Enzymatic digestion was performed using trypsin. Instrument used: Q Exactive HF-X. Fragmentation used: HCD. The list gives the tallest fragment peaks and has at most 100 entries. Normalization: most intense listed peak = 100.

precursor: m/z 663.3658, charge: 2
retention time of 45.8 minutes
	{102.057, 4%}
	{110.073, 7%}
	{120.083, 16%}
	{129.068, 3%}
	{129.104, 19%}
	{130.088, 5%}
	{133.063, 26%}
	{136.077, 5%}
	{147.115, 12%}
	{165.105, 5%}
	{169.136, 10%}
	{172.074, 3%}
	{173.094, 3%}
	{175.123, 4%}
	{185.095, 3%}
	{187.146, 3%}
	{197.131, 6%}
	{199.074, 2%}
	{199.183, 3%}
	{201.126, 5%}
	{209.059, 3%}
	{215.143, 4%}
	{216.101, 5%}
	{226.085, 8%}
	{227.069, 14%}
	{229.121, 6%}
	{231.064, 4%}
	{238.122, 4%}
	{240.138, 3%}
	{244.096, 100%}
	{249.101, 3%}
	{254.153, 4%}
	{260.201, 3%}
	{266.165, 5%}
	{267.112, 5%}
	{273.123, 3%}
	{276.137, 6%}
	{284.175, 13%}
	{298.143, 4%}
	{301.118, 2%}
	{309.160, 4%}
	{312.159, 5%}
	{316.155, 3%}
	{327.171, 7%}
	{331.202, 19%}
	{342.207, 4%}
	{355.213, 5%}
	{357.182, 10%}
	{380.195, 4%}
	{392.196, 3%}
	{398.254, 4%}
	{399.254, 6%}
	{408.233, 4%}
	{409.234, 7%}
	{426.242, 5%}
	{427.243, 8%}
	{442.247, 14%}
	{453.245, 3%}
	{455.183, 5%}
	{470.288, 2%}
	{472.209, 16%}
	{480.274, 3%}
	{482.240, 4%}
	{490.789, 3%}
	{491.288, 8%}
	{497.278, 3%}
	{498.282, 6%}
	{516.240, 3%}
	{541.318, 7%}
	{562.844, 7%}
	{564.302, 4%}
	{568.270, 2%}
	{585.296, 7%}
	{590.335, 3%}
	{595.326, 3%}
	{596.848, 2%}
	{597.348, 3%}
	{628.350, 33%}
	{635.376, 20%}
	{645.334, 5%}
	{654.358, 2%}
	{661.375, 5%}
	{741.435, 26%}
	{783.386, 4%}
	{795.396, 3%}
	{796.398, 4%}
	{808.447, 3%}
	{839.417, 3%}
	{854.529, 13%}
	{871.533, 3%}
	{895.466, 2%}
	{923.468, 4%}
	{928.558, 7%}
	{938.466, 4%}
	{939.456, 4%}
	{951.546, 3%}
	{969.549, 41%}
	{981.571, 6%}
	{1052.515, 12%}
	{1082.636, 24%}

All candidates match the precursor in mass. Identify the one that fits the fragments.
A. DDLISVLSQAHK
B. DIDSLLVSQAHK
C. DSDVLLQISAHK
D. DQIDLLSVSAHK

The answer is D. Totals of matched b and y ions: 4 for A, 4 for B, 4 for C and 13 for D.

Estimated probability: 99%
Fragment matches: 244.096 = b2+; 969.549 = y9+; 628.350 = y6+; 741.435 = y7+; 1082.636 = y10+; 129.104 = y1-H2O+; 472.209 = b4+; 227.069 = b2-NH3+; 442.247 = y4+; 854.529 = y8+; 284.175 = y2+; 147.115 = y1+; 357.182 = b3+; 226.085 = b2-H2O+; 585.296 = b5+; 541.318 = y5+; 110.073 = imm H; 229.121 = internal-ID; 355.213 = y3+; 455.183 = b4-NH3+; 130.088 = y1-NH3+; 201.126 = internal-LS; 216.101 = a2+; 266.165 = y2-H2O+; 342.207 = internal-IDL; 951.546 = y9-H2O+; 597.348 = y11-H2O++ M+1; 654.358 = prec-H2O++; 596.848 = y11-H2O++; 568.270 = b5-NH3+
Likely interfering peptide: FQEDFAAAATTR, 2+, precursor 664.33. Ions: 175.123 = y1+; 276.137 = b2+; 590.335 = y6+; 661.375 = y7+; 808.447 = y8+; 923.468 = y9+; 1052.515 = y10+